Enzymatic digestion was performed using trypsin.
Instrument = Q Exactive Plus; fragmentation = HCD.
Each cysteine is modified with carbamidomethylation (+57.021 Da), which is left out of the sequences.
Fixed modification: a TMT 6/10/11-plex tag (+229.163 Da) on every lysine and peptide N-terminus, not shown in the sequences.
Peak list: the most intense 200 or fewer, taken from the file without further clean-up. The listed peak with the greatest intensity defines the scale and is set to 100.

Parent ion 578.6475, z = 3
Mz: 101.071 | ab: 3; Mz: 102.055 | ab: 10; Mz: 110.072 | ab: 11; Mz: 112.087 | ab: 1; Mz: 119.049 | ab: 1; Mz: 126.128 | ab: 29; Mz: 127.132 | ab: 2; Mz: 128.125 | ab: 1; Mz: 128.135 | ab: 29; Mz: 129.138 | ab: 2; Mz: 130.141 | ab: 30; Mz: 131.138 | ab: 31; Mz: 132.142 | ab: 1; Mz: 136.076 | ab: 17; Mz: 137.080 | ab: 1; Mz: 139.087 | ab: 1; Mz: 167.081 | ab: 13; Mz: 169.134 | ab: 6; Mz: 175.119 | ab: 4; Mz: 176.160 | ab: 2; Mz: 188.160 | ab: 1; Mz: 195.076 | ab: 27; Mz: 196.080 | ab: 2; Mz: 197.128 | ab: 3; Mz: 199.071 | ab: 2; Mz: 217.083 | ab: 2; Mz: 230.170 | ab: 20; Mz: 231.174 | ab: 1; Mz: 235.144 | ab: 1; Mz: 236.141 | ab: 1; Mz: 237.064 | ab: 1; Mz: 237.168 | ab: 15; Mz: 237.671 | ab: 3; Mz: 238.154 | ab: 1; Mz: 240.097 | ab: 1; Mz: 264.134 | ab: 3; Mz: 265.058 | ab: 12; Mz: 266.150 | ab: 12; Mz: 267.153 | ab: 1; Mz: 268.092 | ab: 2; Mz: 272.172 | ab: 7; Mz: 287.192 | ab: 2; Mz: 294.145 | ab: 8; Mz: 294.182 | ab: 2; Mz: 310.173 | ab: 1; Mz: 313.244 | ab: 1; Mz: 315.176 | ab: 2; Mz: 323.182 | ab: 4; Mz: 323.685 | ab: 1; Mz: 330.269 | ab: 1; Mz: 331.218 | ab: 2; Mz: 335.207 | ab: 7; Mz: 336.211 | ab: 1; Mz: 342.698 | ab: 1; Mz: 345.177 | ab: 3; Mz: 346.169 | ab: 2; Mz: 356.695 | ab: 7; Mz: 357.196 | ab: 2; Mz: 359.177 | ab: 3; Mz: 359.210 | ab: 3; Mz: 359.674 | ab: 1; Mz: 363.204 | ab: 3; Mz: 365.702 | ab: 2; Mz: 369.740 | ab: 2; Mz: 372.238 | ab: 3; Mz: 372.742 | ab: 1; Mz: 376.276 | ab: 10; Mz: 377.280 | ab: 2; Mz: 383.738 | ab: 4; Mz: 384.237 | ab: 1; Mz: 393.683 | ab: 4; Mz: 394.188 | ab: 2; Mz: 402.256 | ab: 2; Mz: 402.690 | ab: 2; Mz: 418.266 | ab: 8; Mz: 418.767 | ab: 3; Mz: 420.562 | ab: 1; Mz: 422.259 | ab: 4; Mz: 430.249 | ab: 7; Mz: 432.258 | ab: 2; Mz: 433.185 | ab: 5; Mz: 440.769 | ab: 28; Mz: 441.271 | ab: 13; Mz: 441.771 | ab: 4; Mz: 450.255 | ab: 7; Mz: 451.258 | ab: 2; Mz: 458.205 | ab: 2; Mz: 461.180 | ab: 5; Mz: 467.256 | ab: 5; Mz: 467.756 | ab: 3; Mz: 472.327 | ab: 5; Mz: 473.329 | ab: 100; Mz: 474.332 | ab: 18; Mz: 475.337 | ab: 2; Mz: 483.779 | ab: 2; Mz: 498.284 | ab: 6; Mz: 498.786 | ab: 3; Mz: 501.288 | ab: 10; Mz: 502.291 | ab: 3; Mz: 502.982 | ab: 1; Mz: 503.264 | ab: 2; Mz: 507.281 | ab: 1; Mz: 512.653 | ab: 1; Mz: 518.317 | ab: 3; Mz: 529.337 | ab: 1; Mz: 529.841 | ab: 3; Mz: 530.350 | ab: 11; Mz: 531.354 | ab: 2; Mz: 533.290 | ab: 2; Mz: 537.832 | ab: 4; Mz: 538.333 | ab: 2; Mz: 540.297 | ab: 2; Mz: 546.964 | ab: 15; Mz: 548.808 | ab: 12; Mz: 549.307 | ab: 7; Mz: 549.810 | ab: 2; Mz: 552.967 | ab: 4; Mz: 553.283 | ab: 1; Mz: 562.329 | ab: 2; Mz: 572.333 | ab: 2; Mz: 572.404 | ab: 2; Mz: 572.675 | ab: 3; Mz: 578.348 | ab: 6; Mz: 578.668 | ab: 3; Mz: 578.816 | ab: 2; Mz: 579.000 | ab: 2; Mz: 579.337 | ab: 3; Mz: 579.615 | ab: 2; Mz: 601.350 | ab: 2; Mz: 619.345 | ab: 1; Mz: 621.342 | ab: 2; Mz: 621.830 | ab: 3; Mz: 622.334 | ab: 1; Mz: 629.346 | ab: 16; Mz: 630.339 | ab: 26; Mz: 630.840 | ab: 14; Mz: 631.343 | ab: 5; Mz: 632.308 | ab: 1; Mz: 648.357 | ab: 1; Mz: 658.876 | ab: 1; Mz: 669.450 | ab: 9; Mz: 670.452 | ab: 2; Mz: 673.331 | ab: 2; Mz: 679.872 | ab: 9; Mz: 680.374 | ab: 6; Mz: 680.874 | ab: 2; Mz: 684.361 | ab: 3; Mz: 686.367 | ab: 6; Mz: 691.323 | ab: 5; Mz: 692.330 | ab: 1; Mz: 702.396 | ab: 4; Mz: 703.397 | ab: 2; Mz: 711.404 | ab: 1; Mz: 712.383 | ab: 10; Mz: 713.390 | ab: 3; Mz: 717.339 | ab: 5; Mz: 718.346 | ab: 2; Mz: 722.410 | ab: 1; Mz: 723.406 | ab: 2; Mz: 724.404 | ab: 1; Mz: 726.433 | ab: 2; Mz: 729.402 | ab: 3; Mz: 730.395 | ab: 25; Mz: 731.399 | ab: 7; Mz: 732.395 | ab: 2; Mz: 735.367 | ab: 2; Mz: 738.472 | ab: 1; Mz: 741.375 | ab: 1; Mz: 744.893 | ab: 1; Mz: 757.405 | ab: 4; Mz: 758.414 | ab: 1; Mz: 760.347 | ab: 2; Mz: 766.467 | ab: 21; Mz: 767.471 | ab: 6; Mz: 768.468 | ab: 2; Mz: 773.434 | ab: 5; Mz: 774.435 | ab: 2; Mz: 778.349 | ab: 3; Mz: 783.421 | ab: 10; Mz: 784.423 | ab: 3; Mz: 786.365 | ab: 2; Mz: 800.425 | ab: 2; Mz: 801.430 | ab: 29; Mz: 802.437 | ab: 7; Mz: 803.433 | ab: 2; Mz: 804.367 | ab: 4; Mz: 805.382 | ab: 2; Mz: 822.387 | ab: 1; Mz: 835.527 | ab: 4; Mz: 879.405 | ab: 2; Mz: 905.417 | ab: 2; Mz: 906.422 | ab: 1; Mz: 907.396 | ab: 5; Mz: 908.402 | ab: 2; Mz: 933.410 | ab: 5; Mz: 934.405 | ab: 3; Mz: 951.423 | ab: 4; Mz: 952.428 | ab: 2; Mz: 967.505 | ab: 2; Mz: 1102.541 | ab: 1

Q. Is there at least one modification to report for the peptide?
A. Yes, modified as follows: phosphorylation on S8.

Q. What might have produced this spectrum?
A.
* EAAQTAPS(+79.97)PVPK, probability 0.99

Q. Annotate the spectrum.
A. 473.329 = y2+ | 131.138 = reporter | 130.141 = reporter | 126.128 = reporter | 801.430 = b6+ | 128.135 = reporter | 730.395 = b5+ | 230.170 = cleaved tag | 474.332 = y2+ 13C | 629.346 = b4+ | 237.168 = y2++ | 712.383 = b5-H2O+ | 501.288 = b3+ | 376.276 = y1+ | 783.421 = b6-H2O+ | 102.055 = imm. E | 669.450 = y4+ | 418.266 = y6-H3PO4++ | 430.249 = b2+ | 802.437 = b6+ 13C | 731.399 = b5+ 13C | 467.256 = y6++ | 773.434 = a6+ | 461.180 = internal PS(+79.97)PV | 835.527 = y6-H3PO4+ | 702.396 = a5+ | 784.423 = b6-H2O+ 13C | 359.210 = b1+ | 101.071 = imm. Q | 467.756 = y6++ 13C | 418.767 = y6-H3PO4++ 13C | 502.291 = b3+ 13C | 713.390 = b5-H2O+ 13C | 237.671 = y2++ 13C | 967.505 = b8-H3PO4+ | 475.337 = y2+ 13C2 | 402.256 = a2+ | 369.740 = y5-H3PO4++ | 601.350 = a4+ | 377.280 = y1+ 13C | 294.182 = internal PVP | 127.132 = reporter | 129.138 = reporter | 803.433 = b6+ 13C2 | 703.397 = a5+ 13C | 670.452 = y4+ 13C | 331.218 = a1+ | 774.435 = a6+ 13C | 231.174 = cleaved tag 13C | 738.472 = y5-H3PO4+ | 128.125 = reporter | 132.142 = reporter 13C

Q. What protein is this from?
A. G1/S-specific cyclin-D3 (Ccnd3, P30282), residues 257 to 268.